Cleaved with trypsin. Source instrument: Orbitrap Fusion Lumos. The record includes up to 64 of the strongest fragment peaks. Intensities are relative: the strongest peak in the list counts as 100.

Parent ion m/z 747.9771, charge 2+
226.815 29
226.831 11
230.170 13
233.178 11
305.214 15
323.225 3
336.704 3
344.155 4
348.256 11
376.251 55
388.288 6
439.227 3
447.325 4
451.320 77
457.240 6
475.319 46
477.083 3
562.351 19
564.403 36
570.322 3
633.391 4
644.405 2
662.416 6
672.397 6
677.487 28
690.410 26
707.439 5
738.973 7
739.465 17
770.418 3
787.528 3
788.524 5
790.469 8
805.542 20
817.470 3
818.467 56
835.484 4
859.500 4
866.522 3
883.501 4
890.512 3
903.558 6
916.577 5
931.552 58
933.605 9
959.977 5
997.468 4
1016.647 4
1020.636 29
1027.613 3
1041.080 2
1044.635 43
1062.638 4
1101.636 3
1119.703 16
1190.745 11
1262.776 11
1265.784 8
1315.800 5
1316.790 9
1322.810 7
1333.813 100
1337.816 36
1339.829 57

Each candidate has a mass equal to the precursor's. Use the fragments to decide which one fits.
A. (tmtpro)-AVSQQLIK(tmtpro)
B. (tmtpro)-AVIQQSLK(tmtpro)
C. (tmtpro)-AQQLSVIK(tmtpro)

Selected: A, (tmtpro)-AVSQQLIK(tmtpro).

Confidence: firm
Peak annotations: 305.214 [tag ion]; 344.155 [internal-SQQ]; 348.256 [a1]; 376.251 [b1]; 447.325 [a2]; 451.320 [y1]; 457.240 [internal-SQQL]; 475.319 [b2]; 562.351 [b3]; 564.403 [y2]; 662.416 [a4]; 672.397 [b4-H2O]; 677.487 [y3]; 690.410 [b4]; 738.973 [precursor-H2O 2+]; 739.465 [precursor-NH3 2+]; 788.524 [y4-NH3]; 790.469 [a5]; 805.542 [y4]; 818.467 [b5]; 903.558 [a6]; 916.577 [y5-NH3]; 931.552 [b6]; 933.605 [y5]; 1016.647 [a7]; 1020.636 [y6]; 1027.613 [b7-NH3]; 1044.635 [b7]; 1119.703 [y7]